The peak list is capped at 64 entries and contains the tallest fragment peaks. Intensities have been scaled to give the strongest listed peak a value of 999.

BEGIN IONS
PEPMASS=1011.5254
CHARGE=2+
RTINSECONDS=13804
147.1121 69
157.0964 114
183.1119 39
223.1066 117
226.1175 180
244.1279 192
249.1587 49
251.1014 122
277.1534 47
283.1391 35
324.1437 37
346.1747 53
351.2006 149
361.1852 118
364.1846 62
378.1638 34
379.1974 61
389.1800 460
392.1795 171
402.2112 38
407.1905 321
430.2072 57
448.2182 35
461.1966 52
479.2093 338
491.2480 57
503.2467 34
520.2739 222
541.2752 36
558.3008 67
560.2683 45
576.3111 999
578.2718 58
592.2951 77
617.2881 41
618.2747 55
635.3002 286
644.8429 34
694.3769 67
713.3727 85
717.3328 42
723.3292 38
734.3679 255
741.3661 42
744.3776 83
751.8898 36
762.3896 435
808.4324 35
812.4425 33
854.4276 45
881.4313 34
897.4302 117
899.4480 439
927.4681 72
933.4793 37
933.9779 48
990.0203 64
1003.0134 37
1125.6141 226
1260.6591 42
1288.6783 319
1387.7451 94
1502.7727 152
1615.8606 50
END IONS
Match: (carb)-LSYLDVYLIHWPQGFK (secure, 99%)
Formula: C99H140N22O24
Calculated monoisotopic mass: 2021.0411 Da
Precursor mass error: -2.4 ppm
Bonds covered: 12 of 15
Order not shown by the fragments: P12-Q13, G14-F15
Fragment assignments:
* 147.1121 = y1
* 157.0964 = b1
* 223.1066 = internal-SY-CO
* 226.1175 = b2-H2O
* 244.1279 = b2
* 251.1014 = internal-SY
* 277.1534 = y2-NH3
* 283.1391 = internal-PQG
* 324.1437 = internal-HW
* 346.1747 = internal-SYL-H2O
* 351.2006 = y3
* 364.1846 = internal-SYL
* 378.1638 = internal-DVY
* 379.1974 = a3
* 389.1800 = b3-H2O
* 392.1795 = internal-YLD
* 407.1905 = b3
* 430.2072 = internal-PQGF
* 479.2093 = internal-SYLD
* 491.2480 = internal-YLDV
* 520.2739 = b4
* 576.3111 = y5
* 617.2881 = b5-H2O
* 635.3002 = b5
* 644.8429 = y10++
* 694.3769 = y11++
* 734.3679 = b6
* 751.8898 = y12++
* 762.3896 = y6
* 808.4324 = y13++
* 897.4302 = b7
* 899.4480 = y7
* 933.4793 = y15++
* 933.9779 = y15++ isotope
* 1003.0134 = prec-NH3++
* 1125.6141 = y9
* 1260.6591 = b10
* 1288.6783 = y10
* 1387.7451 = y11
* 1502.7727 = y12
* 1615.8606 = y13

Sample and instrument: This sample is of Homo sapiens origin. Sample conditions: material: glioblastoma cell line cells. Ion dissociation was performed by HCD.